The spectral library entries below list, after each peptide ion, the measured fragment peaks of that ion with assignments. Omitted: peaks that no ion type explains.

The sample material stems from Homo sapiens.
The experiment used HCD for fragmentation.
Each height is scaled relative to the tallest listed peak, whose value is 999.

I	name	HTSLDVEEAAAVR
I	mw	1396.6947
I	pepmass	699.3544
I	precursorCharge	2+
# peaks
110.072|445 "Imm-H"
175.119|87 "y1"
211.119|41 "a2"
221.103|39 "b2-18"
239.115|413 "b2"
326.146|33 "b3"
416.263|26 "y4"
421.219|27 "b4-18"
487.298|92 "y5"
536.248|40 "b5-18"
554.248|53 "b5"
616.341|72 "y6"
690.350|999 "p-18^2"
745.389|159 "y7"
844.454|241 "y8"
959.483|242 "y9"
1072.558|144 "y10"
1159.595|585 "y11"
1243.633|27 "y12-17"
1260.646|312 "y12"
Confidence in the match: very high

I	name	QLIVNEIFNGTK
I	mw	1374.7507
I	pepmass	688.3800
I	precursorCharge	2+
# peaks
120.081|930 "Imm-F"
129.102|786 "y1-18"
130.086|224 "y1-17"
147.113|397 "y1"
199.181|303 "LI-28 internal"
214.155|999 "a2"
224.139|605 "b2-18"
227.175|226 "LI internal"
242.149|551 "b2"
244.092|245 "NE internal"
305.181|237 "y3"
337.225|213 "b3-18"
338.208|197 "b3-17"
355.233|353 "b3"
357.176|199 "NEI internal"
419.223|306 "y4"
566.292|557 "y5"
679.378|368 "y6"
808.411|204 "y7"
922.463|410 "y8"
1004.496|165 "y9-17"
1021.537|365 "y9"
Confidence in the match: very high